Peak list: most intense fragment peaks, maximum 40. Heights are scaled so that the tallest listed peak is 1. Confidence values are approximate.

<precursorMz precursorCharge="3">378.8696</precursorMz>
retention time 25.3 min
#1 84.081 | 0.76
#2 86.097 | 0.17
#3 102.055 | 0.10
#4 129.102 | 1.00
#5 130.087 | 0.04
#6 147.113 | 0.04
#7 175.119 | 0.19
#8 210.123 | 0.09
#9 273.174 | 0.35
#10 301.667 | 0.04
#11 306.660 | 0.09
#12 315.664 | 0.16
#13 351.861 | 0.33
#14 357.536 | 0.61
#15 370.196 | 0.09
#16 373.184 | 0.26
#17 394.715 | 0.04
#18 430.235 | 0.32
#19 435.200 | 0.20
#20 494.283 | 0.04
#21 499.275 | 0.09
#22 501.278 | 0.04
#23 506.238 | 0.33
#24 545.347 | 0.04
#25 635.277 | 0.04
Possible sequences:
- M(ox)KANELREK: confident, 99%
Modified residues: oxidation on M1 | Calculated mass: 1133.5863 Da | Precursor error: +0.6 ppm | Bond coverage: 5 of 8 | Source protein: Large ribosomal subunit protein uL29 (rpmC, Q88QM7) | Residues: 2-10 | Species: Pseudomonas putida | Precursor neutral mass: 1133.587 Da | Order taken from the database: K2-A3, N4-E5, L6-R7
Assigned peaks:
ion	m/z
Imm-K-NH3	84.081
Imm-L/I	86.097
Imm-E	102.055
y_1-H2O	129.102
y_1-NH3	130.087
y_1	147.113
y_4^2	273.174
prec-CH4SO^3	357.536
y_6^2	394.715
b_7^2	430.235
y_8^2	494.283
y_4	545.347
Apparently also in the isolation window: RSEKEAMER/3 at m/z 379.19, with y_1 175.119, b_3 373.184, y_3 435.200, b_4 501.278, y_4 506.238

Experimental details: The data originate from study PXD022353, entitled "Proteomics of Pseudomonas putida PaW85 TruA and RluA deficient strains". Species of origin: Pseudomonas putida KT2440. Proteins were cut into peptides with trypsin. Data acquired on LTQ Orbitrap XL.